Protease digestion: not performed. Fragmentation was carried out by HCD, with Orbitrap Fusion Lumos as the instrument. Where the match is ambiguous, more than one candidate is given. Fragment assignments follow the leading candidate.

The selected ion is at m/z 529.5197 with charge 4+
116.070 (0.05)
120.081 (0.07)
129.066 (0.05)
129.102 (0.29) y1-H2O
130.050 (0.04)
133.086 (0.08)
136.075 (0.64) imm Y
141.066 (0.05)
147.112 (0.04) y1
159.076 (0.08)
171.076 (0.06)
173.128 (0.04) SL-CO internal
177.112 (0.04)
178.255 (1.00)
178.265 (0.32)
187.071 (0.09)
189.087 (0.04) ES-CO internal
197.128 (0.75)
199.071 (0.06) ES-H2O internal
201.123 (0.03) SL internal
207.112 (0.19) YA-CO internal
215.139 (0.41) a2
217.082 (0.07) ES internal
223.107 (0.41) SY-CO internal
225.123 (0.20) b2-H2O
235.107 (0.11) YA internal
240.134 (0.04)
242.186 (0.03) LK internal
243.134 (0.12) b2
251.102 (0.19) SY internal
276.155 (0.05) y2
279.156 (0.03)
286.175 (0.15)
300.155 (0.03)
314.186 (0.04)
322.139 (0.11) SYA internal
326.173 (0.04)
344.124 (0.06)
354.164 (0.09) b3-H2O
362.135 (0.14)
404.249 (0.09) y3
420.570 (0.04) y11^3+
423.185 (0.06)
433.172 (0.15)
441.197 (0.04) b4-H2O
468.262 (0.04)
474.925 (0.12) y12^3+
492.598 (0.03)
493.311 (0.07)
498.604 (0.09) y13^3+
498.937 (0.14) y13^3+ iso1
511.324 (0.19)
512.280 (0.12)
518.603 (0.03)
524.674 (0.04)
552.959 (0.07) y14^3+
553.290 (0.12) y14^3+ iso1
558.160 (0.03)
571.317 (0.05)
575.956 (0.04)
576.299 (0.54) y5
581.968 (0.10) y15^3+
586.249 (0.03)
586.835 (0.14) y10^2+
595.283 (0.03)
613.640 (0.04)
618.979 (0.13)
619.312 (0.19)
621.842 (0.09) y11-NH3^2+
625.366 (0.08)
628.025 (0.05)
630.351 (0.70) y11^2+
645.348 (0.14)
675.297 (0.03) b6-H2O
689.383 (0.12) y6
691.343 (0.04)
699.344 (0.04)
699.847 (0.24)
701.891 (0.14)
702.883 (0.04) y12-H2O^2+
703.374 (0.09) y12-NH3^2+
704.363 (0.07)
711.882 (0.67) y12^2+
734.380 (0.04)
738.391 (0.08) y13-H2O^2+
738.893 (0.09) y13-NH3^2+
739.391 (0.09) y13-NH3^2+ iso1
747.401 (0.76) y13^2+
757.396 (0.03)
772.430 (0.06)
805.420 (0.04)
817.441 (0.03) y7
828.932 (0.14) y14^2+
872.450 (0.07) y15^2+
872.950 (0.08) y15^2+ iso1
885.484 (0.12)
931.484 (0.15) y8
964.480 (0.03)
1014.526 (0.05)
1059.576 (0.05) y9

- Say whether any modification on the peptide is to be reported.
  No.

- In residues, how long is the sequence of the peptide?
  The peptide has 18 residues.

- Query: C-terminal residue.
  K, lysine.

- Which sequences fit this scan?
  ELESYAYSLKNQIGDKEK
Reliability: almost certain, 99%

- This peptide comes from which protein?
  Endoplasmic reticulum chaperone BiP (HSPA5, P11021), residues 564 to 581.

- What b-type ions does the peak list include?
  b2.

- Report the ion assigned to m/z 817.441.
  Ion: y7. m/z: 817.441. Corresponds to the last 7 residues (QIGDKEK), charge 1+.